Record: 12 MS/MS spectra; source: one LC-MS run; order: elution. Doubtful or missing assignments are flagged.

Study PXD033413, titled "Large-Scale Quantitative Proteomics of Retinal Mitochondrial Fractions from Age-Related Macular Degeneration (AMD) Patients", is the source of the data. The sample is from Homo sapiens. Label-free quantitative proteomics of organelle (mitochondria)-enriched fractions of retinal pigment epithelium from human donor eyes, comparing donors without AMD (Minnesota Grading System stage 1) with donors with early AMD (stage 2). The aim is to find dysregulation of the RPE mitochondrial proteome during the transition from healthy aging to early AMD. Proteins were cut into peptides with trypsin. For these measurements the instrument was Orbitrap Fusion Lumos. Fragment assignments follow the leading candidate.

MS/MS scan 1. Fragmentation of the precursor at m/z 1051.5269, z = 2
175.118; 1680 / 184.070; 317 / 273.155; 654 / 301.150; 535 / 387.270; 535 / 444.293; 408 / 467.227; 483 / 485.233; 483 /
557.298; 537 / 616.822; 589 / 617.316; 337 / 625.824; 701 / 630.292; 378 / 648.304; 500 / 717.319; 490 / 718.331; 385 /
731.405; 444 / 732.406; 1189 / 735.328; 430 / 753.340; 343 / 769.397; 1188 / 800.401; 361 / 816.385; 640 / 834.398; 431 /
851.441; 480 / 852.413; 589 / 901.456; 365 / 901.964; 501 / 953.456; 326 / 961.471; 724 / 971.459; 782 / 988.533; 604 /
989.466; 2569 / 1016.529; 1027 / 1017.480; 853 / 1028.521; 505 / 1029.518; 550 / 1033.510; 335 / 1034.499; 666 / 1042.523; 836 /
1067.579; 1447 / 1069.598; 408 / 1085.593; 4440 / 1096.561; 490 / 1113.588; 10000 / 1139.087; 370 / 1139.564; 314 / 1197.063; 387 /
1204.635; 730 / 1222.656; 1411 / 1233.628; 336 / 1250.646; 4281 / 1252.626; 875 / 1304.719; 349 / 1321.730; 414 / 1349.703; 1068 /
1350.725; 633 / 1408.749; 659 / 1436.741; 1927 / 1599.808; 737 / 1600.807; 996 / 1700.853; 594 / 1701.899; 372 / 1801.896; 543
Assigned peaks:
- y1+ +R, 175.118
- y3+ +LV, 387.270
- y6+ +QSE, 731.405
- y9+ +GT(fo)V, 1016.529
- y10+ +P, 1113.588
- y10++, 557.298
- y11+ +H, 1250.646
- y11++, 625.824
- y12+ +V, 1349.703
- y13+ +S, 1436.741
- y14+ +Y, 1599.808
- y14++, 800.401
- y15+ +T, 1700.853
- y16+ +T, 1801.896
- y16++, 901.456
- b4+, 301.150
- b8+, 753.340
- b9+ +V, 852.413
- b10+ +H, 989.466
- y10-NH3+, 1096.561
- y11-NH3+, 1233.628
- y11-H2O++, 616.822
- y11-NH3++, 617.316
- b3-H2O+, 184.070
- b6-H2O+, 485.233
- b7-H2O+, 648.304
- b8-H2O+, 735.328
- b9-H2O+, 834.398
- b10-H2O+, 971.459
- a4+, 273.155
- a10+, 961.471
- precursor-H2O++, 1042.523
- y16++ 13C, 901.964
- y14+ 13C, 1600.807
Sequence: GSGVTTYSVHPGT(fo)VQSELVR
Match probability: 70%
Other possibilities: GSGVTTYSVHPGTVQS(fo)ELVR (5%); something unlisted (25%)

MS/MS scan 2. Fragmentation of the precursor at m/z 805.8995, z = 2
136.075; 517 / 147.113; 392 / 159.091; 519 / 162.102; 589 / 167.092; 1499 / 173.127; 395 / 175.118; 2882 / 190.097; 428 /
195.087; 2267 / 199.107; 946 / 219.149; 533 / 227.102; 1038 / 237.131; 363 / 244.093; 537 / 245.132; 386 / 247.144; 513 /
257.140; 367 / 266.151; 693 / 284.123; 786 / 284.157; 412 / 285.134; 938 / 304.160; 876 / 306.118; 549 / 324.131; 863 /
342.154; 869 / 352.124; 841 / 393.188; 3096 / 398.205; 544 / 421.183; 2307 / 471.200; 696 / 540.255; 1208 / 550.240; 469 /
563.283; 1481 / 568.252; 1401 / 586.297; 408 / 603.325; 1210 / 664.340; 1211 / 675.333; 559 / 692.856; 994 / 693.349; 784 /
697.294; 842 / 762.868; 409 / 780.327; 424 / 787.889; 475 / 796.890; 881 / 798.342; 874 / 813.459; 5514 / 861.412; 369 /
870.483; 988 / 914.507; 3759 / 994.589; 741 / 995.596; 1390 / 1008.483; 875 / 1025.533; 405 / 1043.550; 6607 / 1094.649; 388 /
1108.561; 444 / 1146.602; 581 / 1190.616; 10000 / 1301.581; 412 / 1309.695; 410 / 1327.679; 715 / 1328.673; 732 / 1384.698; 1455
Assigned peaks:
- y1+ +R, 175.118
- y2+ +E, 304.160
- y4+ +WI, 603.325
- y6+ +PI, 813.459
- y7+ +T, 914.507
- y8+ +E, 1043.550
- y9+ +F, 1190.616
- y10+ +H, 1327.679
- y10++, 664.340
- y11+ +G, 1384.698
- y11++, 692.856
- b2+ +PE, 227.102
- b3+ +G, 284.123
- b4+ +H, 421.183
- b5+ +F, 568.252
- b6+ +E, 697.294
- b7+ +T, 798.342
- b9+ +PI, 1008.483
- y4-NH3+, 586.297
- y8-H2O+, 1025.533
- b5-H2O+, 550.240
- b7-H2O+, 780.327
- a2+, 199.107
- a4+, 393.188
- a5+, 540.255
- precursor-H2O++, 796.890
- internal GH-CO, 167.092
- internal GH, 195.087
- internal HF-CO, 257.140
- internal HF, 285.134
- internal EGH-H2O, 306.118
- internal EGH, 324.131
- internal GHF, 342.154
- internal EGHF, 471.200
- imm(W), 159.091
- y10+ 13C, 1328.673
Sequence: PEGHFETPIWIER
Match probability: 99%
Mods: none
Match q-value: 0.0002
Protein: Neutral alpha-glucosidase AB (GANAB, Q14697)
Peptide ends: one end was not made by the enzyme
Residues whose order the peaks leave open: P1-E2, P8-I9, W10-I11

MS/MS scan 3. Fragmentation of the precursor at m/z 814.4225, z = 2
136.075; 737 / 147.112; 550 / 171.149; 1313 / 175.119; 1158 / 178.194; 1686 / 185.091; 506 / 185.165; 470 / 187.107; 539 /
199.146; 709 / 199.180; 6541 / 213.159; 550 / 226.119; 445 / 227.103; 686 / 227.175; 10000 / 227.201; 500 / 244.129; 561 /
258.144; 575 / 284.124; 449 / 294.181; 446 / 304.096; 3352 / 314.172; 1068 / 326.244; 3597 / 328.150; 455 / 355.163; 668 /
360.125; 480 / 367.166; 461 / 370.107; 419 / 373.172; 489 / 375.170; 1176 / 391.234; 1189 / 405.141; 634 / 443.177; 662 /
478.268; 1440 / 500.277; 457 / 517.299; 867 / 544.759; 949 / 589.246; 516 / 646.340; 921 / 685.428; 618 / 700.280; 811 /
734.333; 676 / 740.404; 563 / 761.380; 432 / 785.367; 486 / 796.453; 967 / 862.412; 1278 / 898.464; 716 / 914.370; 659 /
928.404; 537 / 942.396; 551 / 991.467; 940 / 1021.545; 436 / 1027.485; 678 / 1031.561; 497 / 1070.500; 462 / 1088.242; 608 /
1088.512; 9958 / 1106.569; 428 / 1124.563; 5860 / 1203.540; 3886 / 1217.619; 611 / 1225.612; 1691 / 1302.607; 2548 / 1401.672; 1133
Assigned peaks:
- y1+ +K, 147.112
- y4+ +QLQ(deam), 517.299
- y5+ +E, 646.340
- y7+ +TD, 862.412
- y8+ +E, 991.467
- y9+ +P, 1088.512
- y9++, 544.759
- y10+ +D, 1203.540
- y11+ +V, 1302.607
- y12+ +V, 1401.672
- b2+ +LL, 227.175
- b3+ +V, 326.244
- y2-H2O+, 258.144
- y4-NH3+, 500.277
- y9-H2O+, 1070.500
- a2+, 199.180
- internal VV-CO, 171.149
- internal LV-CO, 185.165
- internal VV, 199.146
- internal LV, 213.159
- internal PE, 227.103
- internal VVD, 314.172
- internal PET, 328.150
- internal DPET, 443.177
- internal PETDEQ, 700.280
Sequence: LLVVDPETDEQLQ(deam)K
Match probability: 80%
Other possibilities: LLVVDPETDEQ(deam)LQK (20%)
Protein: Na(+)/H(+) exchange regulatory cofactor NHE-RF1 (NHERF1, O14745)

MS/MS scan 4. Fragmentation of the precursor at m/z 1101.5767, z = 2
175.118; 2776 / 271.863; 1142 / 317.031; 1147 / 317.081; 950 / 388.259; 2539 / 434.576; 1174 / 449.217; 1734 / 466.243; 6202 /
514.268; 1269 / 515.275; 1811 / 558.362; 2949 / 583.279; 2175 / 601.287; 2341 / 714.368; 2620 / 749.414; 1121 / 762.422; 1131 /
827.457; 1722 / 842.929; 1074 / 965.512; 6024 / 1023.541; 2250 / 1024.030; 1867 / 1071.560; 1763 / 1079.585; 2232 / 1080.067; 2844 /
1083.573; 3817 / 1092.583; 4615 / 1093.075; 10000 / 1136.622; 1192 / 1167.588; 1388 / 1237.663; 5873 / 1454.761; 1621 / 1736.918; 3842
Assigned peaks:
- y1+ +R, 175.118
- y10+, 1136.622
- y11+ +T, 1237.663
- y16+, 1736.918
- y19++ +PPD, 1023.541
- b4+, 466.243
- b9+, 965.512
- b11+ +TT, 1167.588
- b4-NH3+, 449.217
- precursor-H2O++, 1092.583
- precursor-NH3++, 1093.075
Sequence: RPPDAVLTDTTSLNQAALYR
Match probability: 90%
Mods: none
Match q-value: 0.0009
Protein: Peroxisomal multifunctional enzyme type 2 (HSD17B4, P51659)
Peptide ends: one end was not made by the enzyme
Residues whose order the peaks leave open: P2-D4, A5-D9, S12-Y19

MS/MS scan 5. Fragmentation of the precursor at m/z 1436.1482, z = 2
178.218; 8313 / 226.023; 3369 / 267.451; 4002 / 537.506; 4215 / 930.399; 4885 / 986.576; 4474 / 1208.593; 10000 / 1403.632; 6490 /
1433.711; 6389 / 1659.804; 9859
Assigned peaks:
- y11+, 1208.593
- y13+ +PQ, 1433.711
- y15+ +PE, 1659.804
Sequence: M(ox)EPDMYWNKPEPQPPYTAASAQFR via the M+1 peak
Match probability: 25%
Other possibilities: MEPDM(ox)YWNKPEPQPPYTAASAQFR via the M+1 peak (25%); MEPDMYW(ox)NKPEPQPPYTAASAQFR via the M+1 peak (5%); something unlisted (45%)

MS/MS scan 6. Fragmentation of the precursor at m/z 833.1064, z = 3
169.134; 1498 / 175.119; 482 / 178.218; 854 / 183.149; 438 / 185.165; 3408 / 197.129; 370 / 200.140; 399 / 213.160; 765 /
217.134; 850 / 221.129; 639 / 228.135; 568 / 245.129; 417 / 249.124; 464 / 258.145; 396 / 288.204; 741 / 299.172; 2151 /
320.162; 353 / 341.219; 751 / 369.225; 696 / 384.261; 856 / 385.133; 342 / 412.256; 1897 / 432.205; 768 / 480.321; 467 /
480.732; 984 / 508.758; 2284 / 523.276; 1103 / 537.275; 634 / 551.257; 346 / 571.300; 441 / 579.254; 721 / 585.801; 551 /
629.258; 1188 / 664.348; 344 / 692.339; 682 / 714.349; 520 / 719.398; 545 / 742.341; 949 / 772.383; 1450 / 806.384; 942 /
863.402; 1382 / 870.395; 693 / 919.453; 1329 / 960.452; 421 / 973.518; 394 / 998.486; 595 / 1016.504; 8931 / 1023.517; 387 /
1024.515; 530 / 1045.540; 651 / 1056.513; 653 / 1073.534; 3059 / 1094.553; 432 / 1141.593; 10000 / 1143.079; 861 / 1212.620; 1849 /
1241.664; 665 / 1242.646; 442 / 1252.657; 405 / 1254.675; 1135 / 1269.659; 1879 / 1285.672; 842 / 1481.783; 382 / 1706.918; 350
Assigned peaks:
- y7+, 772.383
- y8+ +F, 919.453
- y9+ +P, 1016.504
- y9++, 508.758
- y11+ +PV, 1212.620
- y16+, 1706.918
- y20++, 1094.553
- y21++ +P, 1143.079
- b2+ +VI, 213.160
- y2-NH3+, 258.145
- y9-H2O+, 998.486
- a2+, 185.165
- internal TN(-nh3)GE, 385.133
- internal PSQEH, 579.254
- internal PFTN(-nh3)GE, 629.258
- internal PSQEHL, 692.339
Sequence: VIPSQEHLNGPLPVPFTN(-nh3)GEIQK
Match probability: 20%
Other possibilities: VIPSQEHLNGPLPVPFTNGEIQ(-nh3)K (20%); something unlisted (60%)

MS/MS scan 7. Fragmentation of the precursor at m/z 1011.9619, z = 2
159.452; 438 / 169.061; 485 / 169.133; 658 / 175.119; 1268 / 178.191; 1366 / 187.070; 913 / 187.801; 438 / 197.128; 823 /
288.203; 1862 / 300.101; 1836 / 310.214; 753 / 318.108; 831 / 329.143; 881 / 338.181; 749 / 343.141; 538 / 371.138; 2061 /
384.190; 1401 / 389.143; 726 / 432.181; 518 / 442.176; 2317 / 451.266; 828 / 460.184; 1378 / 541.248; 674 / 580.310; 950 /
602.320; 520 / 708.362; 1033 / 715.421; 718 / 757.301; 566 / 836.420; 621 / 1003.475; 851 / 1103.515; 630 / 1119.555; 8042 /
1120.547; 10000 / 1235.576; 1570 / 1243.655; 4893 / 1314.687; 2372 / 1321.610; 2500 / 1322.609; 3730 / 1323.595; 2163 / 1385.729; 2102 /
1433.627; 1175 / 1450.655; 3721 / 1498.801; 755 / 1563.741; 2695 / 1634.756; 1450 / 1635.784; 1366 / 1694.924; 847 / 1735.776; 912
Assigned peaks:
- y1+ +R, 175.119
- y2+ +Y, 338.181
- y3+ +L, 451.266
- y4+ +E, 580.310
- y5+ +Q, 708.362
- y8+ +PWQ(deam), 1120.547
- y9+ +D, 1235.576
- y10+ +S, 1322.609
- y11+ +Q, 1450.655
- y12+ +L, 1563.741
- y13+ +A, 1634.756
- b2+ +EG, 187.070
- b3+ +M, 318.108
- b4+ +A, 389.143
- b5+ +A, 460.184
- y8-NH3+, 1103.515
- y11-NH3+, 1433.627
- b2-H2O+, 169.061
- b3-H2O+, 300.101
- b4-H2O+, 371.138
- b5-H2O+, 442.176
Sequence: EGMAALQSDPWQ(deam)QELYR
Match probability: 50%
Other possibilities: EGMAALQ(deam)SDPWQQELYR (5%); something unlisted (45%)

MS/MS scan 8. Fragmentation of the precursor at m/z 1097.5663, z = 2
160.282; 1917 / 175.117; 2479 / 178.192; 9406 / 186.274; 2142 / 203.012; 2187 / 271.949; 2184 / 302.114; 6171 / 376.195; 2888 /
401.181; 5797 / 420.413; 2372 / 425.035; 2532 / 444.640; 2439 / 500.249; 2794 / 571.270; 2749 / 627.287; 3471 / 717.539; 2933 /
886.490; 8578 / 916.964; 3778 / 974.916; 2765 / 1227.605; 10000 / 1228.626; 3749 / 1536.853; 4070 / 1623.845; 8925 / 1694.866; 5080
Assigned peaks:
- y1+ +R, 175.117
- y8+, 886.490
- y11+ +PEN(deam), 1227.605
- y15+, 1623.845
- y16+ +A, 1694.866
- b2+ +DW, 302.114
- b3+ +V, 401.181
- b4+ +V, 500.249
Sequence: DWVVAPISVPEN(deam)GKGPFPQR
Match probability: 90%
Mods: deamidation on N12
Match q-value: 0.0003
Protein: Cadherin-3 (CDH3, P22223)
Residues whose order the peaks leave open: D1-W2, P6-V9, P10-N12, G13-Q19

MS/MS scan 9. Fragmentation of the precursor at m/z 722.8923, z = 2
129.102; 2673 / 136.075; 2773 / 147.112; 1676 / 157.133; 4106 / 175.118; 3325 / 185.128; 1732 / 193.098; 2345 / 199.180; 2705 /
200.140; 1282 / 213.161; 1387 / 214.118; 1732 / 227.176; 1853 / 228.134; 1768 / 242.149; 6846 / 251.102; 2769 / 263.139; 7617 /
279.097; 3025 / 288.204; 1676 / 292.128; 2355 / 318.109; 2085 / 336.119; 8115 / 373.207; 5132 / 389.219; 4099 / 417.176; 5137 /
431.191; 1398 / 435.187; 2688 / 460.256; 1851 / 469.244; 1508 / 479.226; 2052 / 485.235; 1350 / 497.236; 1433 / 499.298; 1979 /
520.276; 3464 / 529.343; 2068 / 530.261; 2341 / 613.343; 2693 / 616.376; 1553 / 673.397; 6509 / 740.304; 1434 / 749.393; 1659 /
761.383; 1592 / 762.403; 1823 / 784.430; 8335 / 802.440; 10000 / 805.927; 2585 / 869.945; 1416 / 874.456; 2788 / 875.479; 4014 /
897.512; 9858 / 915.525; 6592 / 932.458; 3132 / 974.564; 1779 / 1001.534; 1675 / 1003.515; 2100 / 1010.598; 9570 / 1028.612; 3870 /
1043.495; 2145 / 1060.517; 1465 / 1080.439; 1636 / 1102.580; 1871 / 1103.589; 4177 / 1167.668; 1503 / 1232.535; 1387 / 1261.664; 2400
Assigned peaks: nothing assigned
Sequence: unassigned

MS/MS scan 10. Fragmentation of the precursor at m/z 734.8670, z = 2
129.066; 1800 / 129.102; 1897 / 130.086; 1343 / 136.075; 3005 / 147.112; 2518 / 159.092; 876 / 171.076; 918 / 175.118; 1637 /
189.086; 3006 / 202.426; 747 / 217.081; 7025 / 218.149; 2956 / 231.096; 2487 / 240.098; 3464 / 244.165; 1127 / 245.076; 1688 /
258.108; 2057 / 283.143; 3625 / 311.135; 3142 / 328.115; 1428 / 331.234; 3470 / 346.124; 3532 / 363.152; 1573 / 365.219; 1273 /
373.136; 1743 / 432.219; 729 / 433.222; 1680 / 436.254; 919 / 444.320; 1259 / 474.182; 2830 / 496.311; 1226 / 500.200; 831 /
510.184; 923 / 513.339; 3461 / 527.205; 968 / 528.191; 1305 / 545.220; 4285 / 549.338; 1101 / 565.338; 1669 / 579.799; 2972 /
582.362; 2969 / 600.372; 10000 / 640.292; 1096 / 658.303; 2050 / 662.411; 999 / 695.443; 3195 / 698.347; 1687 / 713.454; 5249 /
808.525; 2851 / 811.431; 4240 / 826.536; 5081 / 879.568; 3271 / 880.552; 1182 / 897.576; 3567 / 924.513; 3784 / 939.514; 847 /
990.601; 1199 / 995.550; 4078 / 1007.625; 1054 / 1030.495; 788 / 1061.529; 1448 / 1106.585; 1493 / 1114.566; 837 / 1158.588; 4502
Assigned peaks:
- y1+ +K, 147.112
- y2+ +A, 218.149
- y3+ +L, 331.234
- y4+ +I, 444.320
- y6+ +SS(ph), 698.347
- y7+ +L, 811.431
- y8+ +L, 924.513
- y9+ +A, 995.550
- b2+ +TD, 217.081
- b3+ +E, 346.124
- b4+ +Q, 474.182
- b5+ +A, 545.220
- b6+ +L, 658.303
- y1-H2O+, 129.102
- y1-NH3+, 130.086
- y5-H3PO4+, 513.339
- y6-H3PO4+, 600.372
- y7-H3PO4+, 713.454
- y8-H3PO4+, 826.536
- y9-H3PO4+, 897.576
- y10-NH3+, 1106.585
- b3-H2O+, 328.115
- b5-H2O+, 527.205
- b5-NH3+, 528.191
- b6-H2O+, 640.292
- a2+, 189.086
- internal EQ-H2O, 240.098
- internal DE, 245.076
- internal EQ, 258.108
- internal DEQ, 373.136
Sequence: TDEQALLSS(ph)ILAK
Match probability: 95%
Mods: phosphorylation on S9
Protein: Ragulator complex protein LAMTOR1 (LAMTOR1, Q6IAA8)
Residues whose order the peaks leave open: T1-D2, S8-S9

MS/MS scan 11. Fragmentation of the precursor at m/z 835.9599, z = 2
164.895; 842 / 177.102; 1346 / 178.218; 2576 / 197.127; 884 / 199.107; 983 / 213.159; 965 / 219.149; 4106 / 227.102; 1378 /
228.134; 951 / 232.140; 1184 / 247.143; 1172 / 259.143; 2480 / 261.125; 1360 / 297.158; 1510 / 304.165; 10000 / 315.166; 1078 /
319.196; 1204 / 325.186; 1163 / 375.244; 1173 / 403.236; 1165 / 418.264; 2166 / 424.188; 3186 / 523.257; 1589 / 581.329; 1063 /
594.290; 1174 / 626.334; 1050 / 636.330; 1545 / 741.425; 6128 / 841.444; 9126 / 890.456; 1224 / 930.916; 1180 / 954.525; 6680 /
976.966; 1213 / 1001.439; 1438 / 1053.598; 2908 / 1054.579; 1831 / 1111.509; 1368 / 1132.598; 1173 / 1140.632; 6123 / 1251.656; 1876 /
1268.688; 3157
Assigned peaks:
- y3+ +ATK, 319.196
- y4+ +V, 418.264
- y7+ +P(ox)YF, 841.444
- y8+ +L, 954.525
- y9+ +V, 1053.598
- y10+ +S, 1140.632
- y11+ +Q, 1268.688
- b3+ +GVF, 304.165
- b4+ +V, 403.236
- y11-NH3+, 1251.656
- y11-NH3++, 626.334
- internal VL, 213.159
- internal VF-CO, 219.149
- internal VQ, 228.134
- internal VF, 247.143
- internal VQS-H2O, 297.158
- internal VQS, 315.166
- internal P(ox)YF, 424.188
- internal P(ox)YFV, 523.257
- internal P(ox)YFVA, 594.290
Sequence: GVFVQSVLP(ox)YFVATK
Match probability: 45%
Other possibilities: something unlisted (55%)

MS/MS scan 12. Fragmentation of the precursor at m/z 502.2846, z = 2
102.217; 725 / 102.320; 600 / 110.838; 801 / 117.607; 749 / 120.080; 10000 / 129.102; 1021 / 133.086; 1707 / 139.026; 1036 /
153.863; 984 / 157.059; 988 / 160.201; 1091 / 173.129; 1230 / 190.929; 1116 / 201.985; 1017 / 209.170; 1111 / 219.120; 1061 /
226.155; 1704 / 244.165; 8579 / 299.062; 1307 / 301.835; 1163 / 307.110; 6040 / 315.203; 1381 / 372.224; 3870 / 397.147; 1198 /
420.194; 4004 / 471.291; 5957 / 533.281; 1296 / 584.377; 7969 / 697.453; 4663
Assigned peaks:
- y2+ +PK, 244.165
- y3+ +A, 315.203
- y4+ +G, 372.224
- y5+ +V, 471.291
- y6+ +L, 584.377
- y7+ +L, 697.453
- b2+ +(fo)-MF, 307.110
- b3+ +L, 420.194
- b4+ +L, 533.281
- y1-H2O+, 129.102
- y2-H2O+, 226.155
- imm(F), 120.080
Sequence: (fo)-MFLLVGAPK
Match probability: 85%
Other possibilities: something unlisted (15%)
Mods: formylation on the N-terminus
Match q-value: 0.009
Protein: Integrin alpha-V (ITGAV, P06756)
Residues whose order the peaks leave open: M1-F2, P8-K9